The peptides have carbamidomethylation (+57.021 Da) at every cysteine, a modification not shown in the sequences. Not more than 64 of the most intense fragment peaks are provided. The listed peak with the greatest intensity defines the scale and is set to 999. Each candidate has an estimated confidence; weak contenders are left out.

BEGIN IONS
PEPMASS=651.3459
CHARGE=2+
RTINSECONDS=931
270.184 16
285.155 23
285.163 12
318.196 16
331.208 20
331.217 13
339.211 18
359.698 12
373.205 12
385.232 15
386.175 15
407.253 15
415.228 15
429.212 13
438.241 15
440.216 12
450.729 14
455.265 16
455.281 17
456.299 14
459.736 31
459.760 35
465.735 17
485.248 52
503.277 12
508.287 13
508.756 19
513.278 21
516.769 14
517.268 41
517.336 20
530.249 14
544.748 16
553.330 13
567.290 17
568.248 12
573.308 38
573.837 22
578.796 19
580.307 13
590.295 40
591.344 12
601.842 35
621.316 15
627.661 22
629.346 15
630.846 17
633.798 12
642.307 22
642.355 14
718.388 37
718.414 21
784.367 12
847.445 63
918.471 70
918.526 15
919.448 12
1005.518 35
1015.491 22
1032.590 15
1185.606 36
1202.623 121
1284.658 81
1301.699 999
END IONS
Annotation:
- 331.208: y3
- 590.295: y6
- 718.388: y7
- 359.698: y7++
- 918.471: y9
- 459.736: y9++
- 573.308: y11++
- 1202.623: y12
- 270.184: b3
- 455.265: b5
- 429.212: y4-NH3
- 485.248: y5-H2O
- 450.729: y9-H2O++
- 1015.491: y10-NH3
- 1185.606: y12-NH3
- 438.241: b5-NH3
- 1301.699: precursor
Putative peptide: VGLNAEKSGDVGR
Match confidence: 99%
Calculated monoisotopic mass: 1300.6735 Da
Intensity explained: 62%
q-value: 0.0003
Order not fixed by the main ion series: S8-D10, V11-R13

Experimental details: Species of origin: Arabidopsis thaliana. Recorded for this sample: material: seedlings; time: 10 days; extract: anti-GFP immunoprecipitation. Peptides were generated by digestion with trypsin. Instrument: timsTOF Pro, CID.